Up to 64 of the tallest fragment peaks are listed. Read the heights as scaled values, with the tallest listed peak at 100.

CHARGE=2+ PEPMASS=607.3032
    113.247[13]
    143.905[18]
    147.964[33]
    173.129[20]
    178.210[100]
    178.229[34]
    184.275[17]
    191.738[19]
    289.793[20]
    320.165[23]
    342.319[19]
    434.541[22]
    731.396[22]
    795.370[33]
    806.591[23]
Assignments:
320.165,b3
795.370,y6
Best candidate: AFTVSM[+15.9949]K[+114.0429]GSR (uncertain)
Precursor neutral mass: 1212.592 Da

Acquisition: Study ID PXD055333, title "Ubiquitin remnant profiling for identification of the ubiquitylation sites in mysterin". The sample material stems from Homo sapiens. The sample: strain: HEK293T; material: cells; extract: K-ε-GG ubiquitin remnant peptide enrichment. The peptides come from proteins digested with trypsin. Run on Orbitrap Fusion Lumos, fragmented with HCD.